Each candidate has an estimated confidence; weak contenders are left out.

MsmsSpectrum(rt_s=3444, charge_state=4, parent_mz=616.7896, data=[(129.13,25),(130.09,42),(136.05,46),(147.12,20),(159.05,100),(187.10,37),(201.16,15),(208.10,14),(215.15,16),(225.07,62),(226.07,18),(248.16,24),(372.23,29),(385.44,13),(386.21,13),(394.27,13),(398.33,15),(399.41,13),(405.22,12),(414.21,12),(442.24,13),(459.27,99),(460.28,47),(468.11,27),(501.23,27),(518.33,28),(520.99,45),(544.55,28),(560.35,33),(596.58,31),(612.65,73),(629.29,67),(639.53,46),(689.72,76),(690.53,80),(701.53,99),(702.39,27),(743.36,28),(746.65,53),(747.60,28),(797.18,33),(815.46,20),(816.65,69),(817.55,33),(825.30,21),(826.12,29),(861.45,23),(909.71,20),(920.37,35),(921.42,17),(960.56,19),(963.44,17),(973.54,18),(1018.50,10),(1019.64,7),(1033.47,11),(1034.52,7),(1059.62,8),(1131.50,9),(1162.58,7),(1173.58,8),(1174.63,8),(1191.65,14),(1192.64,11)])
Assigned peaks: y1-H2O at 129.13; y1 at 147.12; immonium W at 159.05; b2 at 225.07; y2 at 248.16; b3 at 372.23; y4-NH3 at 442.24; y4 at 459.27; b4 at 501.23; b5 at 629.29; y11++ at 639.53; y12++ at 689.72; y13++ at 746.65; y14++ at 797.18; b6 at 815.46; y15++ at 825.30; y7 at 861.45; y8 at 960.56; b8 or y17-H2O++ at 973.54; y9 at 1059.62; y10 at 1162.58
Putative peptide: SHFEQWGTLTDCVVMRDPNTK
Confidence: 99%
Modified residues: none
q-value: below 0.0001
Taxon: Mus musculus

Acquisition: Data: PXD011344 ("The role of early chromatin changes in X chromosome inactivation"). The sample was obtained from Mus musculus. Recorded for this sample: strain: TX1072 female embryonic stem cell line or derived clone; material: embryonic stem cell nuclear extract; extract: anti-FLAG immunoprecipitation, on-bead digest. The digesting enzyme was trypsin. Instrument = Orbitrap Fusion; fragmentation = HCD. Fragment m/z values are accurate only to about 0.5.